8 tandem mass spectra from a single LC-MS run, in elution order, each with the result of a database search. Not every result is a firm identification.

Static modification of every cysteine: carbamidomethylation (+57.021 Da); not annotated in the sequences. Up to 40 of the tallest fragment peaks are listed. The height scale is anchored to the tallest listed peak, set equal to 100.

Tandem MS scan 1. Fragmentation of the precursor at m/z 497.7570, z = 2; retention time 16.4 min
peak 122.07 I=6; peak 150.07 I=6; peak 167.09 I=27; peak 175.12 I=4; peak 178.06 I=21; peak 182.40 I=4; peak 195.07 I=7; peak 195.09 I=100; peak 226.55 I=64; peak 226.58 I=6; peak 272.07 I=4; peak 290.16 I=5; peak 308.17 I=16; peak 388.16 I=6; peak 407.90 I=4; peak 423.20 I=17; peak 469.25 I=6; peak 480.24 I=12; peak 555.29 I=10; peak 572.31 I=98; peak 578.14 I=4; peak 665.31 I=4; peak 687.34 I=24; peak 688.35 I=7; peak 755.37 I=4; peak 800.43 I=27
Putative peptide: GHLDPVSNR (prob. 99%)
Fragment assignments:
167.09  a2
175.12  y1
195.09  b2
290.16  b3-H2O
308.17  b3
423.20  b4
469.25  y8++
555.29  y5-NH3
572.31  y5
687.34  y6
800.43  y7

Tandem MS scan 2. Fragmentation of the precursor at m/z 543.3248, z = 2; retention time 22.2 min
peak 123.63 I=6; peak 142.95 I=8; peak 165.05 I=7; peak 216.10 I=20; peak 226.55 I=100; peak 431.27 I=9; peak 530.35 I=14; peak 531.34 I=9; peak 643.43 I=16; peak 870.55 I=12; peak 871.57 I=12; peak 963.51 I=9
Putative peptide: NTNLLVAGKR (prob. 90%)
Fragment assignments:
216.10  b2
431.27  y4
530.35  y5
643.43  y6
870.55  y8

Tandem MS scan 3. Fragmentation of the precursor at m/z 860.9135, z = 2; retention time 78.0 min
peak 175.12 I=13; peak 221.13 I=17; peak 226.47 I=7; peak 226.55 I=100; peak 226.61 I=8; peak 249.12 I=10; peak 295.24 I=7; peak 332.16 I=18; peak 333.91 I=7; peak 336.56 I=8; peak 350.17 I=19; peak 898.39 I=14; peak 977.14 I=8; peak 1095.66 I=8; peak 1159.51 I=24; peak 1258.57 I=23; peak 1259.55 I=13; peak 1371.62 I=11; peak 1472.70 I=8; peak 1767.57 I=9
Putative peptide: TFTIVNFTQSEYDR (prob. 90%)
Fragment assignments:
175.12  y1
221.13  a2
249.12  b2
332.16  b3-H2O
350.17  b3
898.39  y7
1159.51  y9
1258.57  y10
1472.70  y12

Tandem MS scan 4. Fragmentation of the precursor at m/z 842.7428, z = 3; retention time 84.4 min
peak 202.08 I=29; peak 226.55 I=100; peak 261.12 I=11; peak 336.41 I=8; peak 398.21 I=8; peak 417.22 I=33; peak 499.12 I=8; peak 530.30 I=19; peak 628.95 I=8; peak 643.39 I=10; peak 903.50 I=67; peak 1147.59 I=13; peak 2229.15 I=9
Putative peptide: SNITLSDFAGGSGTADEPYLIGNAR (prob. 90%)
Fragment assignments:
202.08  b2
261.12  PY internal
398.21  b4-H2O
417.22  y4
530.30  y5
643.39  y6
903.50  y8
1147.59  y10

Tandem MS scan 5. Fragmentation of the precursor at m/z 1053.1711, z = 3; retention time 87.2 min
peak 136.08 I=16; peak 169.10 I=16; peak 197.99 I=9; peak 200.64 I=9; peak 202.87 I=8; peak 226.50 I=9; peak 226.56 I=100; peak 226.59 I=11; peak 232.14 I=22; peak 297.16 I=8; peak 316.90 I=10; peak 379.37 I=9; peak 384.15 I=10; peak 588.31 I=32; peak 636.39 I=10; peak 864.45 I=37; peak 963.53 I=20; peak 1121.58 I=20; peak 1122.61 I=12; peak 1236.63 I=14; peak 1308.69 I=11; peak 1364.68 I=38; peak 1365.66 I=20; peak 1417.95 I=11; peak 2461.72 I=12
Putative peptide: TSIGSSGTYYGTYSSPAIGADGTVYIGALDGR (prob. 60%)
Fragment assignments:
136.08  immonium Y
169.10  PA internal
232.14  y2
588.31  y6
864.45  y8
963.53  y9
1121.58  y11
1236.63  y12
1364.68  y14

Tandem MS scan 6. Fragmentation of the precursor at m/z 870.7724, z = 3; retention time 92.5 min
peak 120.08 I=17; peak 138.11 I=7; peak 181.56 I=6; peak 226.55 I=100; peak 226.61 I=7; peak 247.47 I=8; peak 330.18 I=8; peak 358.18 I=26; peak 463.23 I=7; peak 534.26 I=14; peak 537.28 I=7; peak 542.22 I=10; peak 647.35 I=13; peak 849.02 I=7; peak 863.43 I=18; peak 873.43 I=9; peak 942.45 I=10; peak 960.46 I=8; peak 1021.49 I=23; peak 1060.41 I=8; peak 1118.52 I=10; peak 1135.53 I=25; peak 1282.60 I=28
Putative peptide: VTLEGAGSSTGIAALFNGTTDIANSSR (prob. 90%)
Fragment assignments:
120.08  immonium F
463.23  y4
534.26  y5
647.35  y6
863.43  y8
942.45  b11-H2O
960.46  b11
1021.49  y10
1118.52  y11-NH3
1135.53  y11
1282.60  y12

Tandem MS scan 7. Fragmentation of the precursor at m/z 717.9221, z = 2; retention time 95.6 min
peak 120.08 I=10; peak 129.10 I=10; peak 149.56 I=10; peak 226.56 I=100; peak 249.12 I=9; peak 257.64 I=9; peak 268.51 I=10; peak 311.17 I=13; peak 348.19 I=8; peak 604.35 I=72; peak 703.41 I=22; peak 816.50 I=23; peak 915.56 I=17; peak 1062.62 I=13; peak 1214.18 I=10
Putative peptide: TGITFVLVPGGVFK (prob. 90%)
Fragment assignments:
120.08  immonium F
129.10  y1-H2O
249.12  TF internal
311.17  VPGG internal
348.19  TFV internal
604.35  y6
703.41  y7
816.50  y8
915.56  y9
1062.62  y10

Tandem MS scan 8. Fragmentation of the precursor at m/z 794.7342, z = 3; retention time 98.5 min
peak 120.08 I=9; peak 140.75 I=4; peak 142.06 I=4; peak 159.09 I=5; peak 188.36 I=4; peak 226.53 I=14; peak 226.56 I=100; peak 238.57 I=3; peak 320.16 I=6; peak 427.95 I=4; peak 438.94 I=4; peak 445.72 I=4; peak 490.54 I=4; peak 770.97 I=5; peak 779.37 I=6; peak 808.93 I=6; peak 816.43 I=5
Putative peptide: FATWPVPM(ox)NM(ox)LFVEAGVEIAK (prob. 60%)
Fragment assignments:
120.08  immonium F
159.09  immonium W
320.16  b3
816.43  y8

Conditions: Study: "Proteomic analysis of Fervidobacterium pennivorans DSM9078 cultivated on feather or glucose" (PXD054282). Organism: Fervidobacterium pennivorans DSM 9078. Protein digestion was performed with trypsin. Mass spectrometer: Orbitrap Exploris 480.